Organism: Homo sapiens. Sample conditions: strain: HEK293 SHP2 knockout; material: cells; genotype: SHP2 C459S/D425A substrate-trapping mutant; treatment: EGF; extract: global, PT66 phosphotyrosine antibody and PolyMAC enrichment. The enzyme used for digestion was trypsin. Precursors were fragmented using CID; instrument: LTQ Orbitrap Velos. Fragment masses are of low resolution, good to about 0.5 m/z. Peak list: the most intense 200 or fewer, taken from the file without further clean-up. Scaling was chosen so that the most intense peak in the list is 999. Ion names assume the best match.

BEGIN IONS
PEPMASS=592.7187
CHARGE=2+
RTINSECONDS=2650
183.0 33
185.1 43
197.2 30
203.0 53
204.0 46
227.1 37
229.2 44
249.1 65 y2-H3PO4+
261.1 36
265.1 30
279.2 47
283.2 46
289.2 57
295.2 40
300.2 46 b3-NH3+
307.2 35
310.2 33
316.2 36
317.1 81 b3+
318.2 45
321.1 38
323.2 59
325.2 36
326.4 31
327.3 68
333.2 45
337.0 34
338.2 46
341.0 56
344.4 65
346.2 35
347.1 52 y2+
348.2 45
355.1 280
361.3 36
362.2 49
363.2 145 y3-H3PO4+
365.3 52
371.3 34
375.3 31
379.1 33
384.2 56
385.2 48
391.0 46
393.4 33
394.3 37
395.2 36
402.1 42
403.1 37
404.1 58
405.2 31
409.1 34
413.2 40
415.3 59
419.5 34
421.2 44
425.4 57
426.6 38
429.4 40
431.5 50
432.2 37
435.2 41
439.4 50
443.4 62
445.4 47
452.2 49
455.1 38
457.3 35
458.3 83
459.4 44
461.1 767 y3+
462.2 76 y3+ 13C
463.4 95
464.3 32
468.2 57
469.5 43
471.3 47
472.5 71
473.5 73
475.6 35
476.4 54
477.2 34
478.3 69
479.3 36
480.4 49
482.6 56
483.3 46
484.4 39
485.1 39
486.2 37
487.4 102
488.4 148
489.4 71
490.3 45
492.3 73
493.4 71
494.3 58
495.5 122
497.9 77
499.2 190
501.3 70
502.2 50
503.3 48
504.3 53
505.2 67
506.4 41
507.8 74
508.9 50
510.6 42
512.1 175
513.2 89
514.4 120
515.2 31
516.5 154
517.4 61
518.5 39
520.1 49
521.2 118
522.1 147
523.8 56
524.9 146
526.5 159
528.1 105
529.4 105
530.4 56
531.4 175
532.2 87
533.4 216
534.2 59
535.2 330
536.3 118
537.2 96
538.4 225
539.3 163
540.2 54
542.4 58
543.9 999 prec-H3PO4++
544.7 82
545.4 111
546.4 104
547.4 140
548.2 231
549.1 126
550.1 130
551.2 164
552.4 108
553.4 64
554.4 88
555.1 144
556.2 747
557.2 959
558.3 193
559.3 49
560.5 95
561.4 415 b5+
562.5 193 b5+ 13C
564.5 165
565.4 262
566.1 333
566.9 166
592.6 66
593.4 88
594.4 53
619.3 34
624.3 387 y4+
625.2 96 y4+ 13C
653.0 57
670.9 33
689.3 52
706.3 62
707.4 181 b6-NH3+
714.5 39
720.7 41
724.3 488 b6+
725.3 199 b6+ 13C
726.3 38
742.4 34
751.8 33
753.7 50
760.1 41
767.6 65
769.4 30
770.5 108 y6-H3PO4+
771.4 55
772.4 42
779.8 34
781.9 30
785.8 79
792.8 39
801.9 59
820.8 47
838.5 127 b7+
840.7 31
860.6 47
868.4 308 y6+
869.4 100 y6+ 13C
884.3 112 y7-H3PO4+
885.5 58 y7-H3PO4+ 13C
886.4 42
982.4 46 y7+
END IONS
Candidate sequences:
1. TTNPFYNT(ph)M(ox) - confident, 99%
Formula: C48H70N11O20PS
Error: -2.4 ppm
Bond coverage: 5 of 8
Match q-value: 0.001
Protein: Protein phosphatase Slingshot homolog 2 (SSH2, Q76I76)
Precursor neutral mass: 1183.423 Da